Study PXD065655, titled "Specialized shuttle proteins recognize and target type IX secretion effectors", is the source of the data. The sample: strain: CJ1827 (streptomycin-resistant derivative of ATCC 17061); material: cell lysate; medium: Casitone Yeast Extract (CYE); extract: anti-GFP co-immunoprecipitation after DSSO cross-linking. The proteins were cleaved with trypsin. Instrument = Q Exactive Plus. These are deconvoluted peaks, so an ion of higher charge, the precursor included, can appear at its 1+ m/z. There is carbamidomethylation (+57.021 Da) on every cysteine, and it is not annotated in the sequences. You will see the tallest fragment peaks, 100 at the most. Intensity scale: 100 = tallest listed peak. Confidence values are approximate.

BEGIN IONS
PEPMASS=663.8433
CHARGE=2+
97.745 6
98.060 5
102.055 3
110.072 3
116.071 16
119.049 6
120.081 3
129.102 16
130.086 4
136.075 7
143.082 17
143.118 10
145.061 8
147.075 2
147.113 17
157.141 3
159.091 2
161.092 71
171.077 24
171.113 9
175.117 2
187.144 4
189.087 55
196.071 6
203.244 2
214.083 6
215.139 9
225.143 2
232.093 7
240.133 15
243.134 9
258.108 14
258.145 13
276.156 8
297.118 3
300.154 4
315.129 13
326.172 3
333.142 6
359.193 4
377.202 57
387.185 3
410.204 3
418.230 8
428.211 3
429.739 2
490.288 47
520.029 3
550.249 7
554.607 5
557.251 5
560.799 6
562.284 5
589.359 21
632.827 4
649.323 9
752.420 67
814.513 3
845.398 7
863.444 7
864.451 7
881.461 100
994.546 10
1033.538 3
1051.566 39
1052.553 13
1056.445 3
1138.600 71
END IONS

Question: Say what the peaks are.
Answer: 102.055 -> immonium E, 129.102 -> y1-H2O+, 130.086 -> y1-NH3+, 136.075 -> immonium Y, 143.118 -> GL-CO internal, 145.061 -> SG internal, 147.113 -> y1+, 161.092 -> a2+, 171.077 -> b2-H2O+, 171.113 -> GL internal, 187.144 -> IT-CO internal, 189.087 -> b2+, 214.083 -> SSG-H2O internal, 215.139 -> IT internal, 232.093 -> SSG internal, 243.134 -> LE internal, 258.108 -> b3-H2O+, 258.145 -> y2-H2O+, 276.156 -> y2+, 300.154 -> GLE internal, 315.129 -> b4-H2O+, 333.142 -> b4+, 359.193 -> y3-H2O+, 377.202 -> y3+, 387.185 -> SGLE internal, 428.211 -> b5-H2O+, 490.288 -> y4+, 560.799 -> y10-H2O++, 589.359 -> y5+, 752.420 -> y6+, 863.444 -> y7-H2O+, 864.451 -> y7-H2O+ isotope, 881.461 -> y7+, 994.546 -> y8+, 1051.566 -> y9+, 1138.600 -> y10+

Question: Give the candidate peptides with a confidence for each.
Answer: TSSGLEYVITEK
Reliability: 0.99

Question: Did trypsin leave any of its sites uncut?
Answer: Missed sites: 0.

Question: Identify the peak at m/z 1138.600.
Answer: mz=1138.600; ion=y10+; description=the last 10 residues (SGLEYVITEK), charge 1+

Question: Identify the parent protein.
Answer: peptidylprolyl isomerase (ppiA, Q8KRN3), residues 231 to 242 (other genes whose proteins hold it: 2).

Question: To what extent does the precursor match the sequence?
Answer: The calculated m/z is 663.8430, so the error is +0.4 ppm.